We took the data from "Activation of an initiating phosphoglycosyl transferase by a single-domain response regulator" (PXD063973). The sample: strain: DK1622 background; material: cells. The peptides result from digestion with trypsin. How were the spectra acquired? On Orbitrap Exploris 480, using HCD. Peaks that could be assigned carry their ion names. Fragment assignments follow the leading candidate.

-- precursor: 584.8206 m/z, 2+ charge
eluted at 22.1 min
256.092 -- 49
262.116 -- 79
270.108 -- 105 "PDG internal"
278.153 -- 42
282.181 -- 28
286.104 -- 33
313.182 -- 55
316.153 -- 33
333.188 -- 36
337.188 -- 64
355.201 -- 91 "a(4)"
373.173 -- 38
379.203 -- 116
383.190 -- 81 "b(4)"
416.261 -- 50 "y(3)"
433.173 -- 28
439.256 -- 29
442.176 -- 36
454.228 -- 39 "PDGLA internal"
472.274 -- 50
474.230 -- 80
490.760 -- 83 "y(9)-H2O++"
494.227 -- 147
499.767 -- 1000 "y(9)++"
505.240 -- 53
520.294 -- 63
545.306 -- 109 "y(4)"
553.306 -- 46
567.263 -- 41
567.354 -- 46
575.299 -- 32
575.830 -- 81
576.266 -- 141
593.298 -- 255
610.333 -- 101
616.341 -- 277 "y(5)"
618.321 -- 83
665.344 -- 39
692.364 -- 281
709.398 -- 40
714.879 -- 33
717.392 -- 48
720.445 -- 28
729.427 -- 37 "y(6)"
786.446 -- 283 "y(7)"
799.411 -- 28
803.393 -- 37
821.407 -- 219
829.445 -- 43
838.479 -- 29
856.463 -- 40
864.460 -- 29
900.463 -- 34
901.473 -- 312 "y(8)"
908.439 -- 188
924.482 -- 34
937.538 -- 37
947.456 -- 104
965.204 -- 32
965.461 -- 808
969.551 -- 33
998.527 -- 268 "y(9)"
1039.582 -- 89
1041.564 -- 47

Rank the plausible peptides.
{"AVPDGLAEQLR": "very strong, 99%"}
Further peaks fit a co-eluting peptide: GFGSEVVDTMK, 2+, precursor 585.28. Ions: 278.153 (y(2)), 379.203 (y(3)), 494.227 (y(4)), 593.298 (y(5)), 692.364 (y(6)), 821.407 (y(7)), 908.439 (y(8)), 965.461 (y(9))